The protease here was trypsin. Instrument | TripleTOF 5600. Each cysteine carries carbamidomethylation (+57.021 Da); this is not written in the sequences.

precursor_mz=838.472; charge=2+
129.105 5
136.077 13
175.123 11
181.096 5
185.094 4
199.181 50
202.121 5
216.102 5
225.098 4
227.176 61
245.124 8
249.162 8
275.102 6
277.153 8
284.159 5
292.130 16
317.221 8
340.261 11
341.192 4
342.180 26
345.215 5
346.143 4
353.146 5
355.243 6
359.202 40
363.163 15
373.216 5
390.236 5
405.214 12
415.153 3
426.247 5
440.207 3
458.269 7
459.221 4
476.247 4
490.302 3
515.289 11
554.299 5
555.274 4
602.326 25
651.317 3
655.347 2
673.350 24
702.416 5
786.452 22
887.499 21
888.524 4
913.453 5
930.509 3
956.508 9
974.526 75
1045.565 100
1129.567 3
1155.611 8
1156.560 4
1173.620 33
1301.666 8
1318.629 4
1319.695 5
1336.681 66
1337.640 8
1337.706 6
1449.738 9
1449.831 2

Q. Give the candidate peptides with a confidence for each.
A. LLIYQASTLASGVPSR
Confidence in the match: very high, 99%

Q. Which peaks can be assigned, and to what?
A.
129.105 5 none
136.077 13 immonium Y
175.123 11 none
181.096 5 none
185.094 4 none
199.181 50 a2
202.121 5 none
216.102 5 none
225.098 4 none
227.176 61 b2
245.124 8 y2-NH3
249.162 8 none
275.102 6 none
277.153 8 IY internal
284.159 5 VPS internal
292.130 16 YQ internal
317.221 8 none
340.261 11 b3
341.192 4 y3-H2O
342.180 26 y3-NH3
345.215 5 none
346.143 4 none
353.146 5 none
355.243 6 none
359.202 40 y3
363.163 15 YQA internal
373.216 5 none
390.236 5 LIY internal
405.214 12 IYQ internal
415.153 3 none
426.247 5 none
440.207 3 none
458.269 7 y4
459.221 4 none
476.247 4 IYQA internal
490.302 3 none
515.289 11 y5
554.299 5 none
555.274 4 none
602.326 25 y6
651.317 3 none
655.347 2 y7-H2O
673.350 24 y7
702.416 5 b6
786.452 22 y8
887.499 21 y9
888.524 4 none
913.453 5 none
930.509 3 none
956.508 9 y10-H2O
974.526 75 y10
1045.565 100 y11
1129.567 3 none
1155.611 8 y12-H2O
1156.560 4 none
1173.620 33 y12
1301.666 8 none
1318.629 4 none
1319.695 5 none
1336.681 66 y13
1337.640 8 none
1337.706 6 none
1449.738 9 none
1449.831 2 none